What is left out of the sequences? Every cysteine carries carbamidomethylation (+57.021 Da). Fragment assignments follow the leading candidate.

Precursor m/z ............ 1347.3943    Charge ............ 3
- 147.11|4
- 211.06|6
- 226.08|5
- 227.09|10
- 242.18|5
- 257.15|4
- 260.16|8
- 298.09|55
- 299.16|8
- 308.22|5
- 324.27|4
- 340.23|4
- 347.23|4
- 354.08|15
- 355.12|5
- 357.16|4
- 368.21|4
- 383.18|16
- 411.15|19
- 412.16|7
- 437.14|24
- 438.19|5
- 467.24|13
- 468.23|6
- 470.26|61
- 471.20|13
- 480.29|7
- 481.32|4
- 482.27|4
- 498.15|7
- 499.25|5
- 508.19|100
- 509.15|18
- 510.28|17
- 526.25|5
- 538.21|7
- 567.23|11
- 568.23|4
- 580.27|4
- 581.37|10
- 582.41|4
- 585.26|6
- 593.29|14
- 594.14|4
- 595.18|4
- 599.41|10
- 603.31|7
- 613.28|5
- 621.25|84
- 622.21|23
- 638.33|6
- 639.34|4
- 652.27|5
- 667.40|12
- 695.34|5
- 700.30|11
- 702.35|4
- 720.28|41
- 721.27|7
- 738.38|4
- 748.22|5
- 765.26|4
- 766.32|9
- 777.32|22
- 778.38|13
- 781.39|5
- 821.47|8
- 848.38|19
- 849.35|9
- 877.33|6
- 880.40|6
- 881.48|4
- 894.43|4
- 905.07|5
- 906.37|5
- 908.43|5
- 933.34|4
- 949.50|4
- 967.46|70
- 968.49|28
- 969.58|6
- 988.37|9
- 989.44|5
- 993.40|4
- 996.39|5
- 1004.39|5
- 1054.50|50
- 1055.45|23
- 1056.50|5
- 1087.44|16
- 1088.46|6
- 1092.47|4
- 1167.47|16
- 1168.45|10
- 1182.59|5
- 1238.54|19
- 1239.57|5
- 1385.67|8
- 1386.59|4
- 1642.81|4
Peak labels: -
What it could be: unassigned
Precursor neutral mass: 4039.161 Da

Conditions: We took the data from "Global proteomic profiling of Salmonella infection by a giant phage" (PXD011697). Source species: Salmonella phage SPN3US. Experimental condition: material: cells; medium: M9CA medium with glucose. Peptides were generated by digestion with trypsin. Measured on Orbitrap Fusion Lumos. Fragments were measured at unit resolution, so match them within 0.5 m/z.